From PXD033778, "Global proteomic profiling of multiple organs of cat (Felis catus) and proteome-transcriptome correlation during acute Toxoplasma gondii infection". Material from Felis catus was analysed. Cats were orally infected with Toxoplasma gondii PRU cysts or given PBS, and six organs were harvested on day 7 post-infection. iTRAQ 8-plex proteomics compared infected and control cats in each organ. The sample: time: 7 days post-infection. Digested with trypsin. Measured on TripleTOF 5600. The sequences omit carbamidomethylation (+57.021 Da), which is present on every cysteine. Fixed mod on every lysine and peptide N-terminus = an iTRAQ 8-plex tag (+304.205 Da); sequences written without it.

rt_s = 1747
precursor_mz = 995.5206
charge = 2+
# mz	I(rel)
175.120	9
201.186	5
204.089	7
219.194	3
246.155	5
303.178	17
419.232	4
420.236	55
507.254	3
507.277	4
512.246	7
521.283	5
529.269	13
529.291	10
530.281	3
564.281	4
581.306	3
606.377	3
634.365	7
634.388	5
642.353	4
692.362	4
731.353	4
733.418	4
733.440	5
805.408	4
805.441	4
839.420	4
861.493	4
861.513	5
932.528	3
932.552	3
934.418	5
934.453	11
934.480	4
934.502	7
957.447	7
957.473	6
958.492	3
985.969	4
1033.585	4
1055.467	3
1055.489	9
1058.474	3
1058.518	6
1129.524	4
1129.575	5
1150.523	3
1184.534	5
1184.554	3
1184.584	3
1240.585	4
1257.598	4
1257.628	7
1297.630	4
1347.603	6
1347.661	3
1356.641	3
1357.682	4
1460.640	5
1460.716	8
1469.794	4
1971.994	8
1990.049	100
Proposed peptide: DTLVQATPENIEEAR
Estimated confidence: 99%
PTMs: only the fixed ones | Elemental formula: C77[13C]7H140N23[15N]O31 | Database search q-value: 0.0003 | Protein: Inter-alpha-trypsin inhibitor heavy chain H3 (ITIH3, A0ABI8ADJ3) | Position in protein: 327-341 | Species: Felis catus | Measured neutral mass: 1989.027 Da | Residues whose order the peaks leave open: P8-E9, N10-E13
Explained peaks:
* 175.120 = y1
* 246.155 = y2
* 420.236 = b1
* 521.283 = b2
* 606.377 = a3
* 634.365 = b3
* 731.353 = y6
* 733.440 = b4
* 861.493 = b5
* 932.528 = b6
* 957.473 = y8
* 1033.585 = b7
* 1058.518 = y9
* 1129.524 = y10
* 1240.585 = y11-NH3
* 1257.598 = y11
* 1469.794 = b11-NH3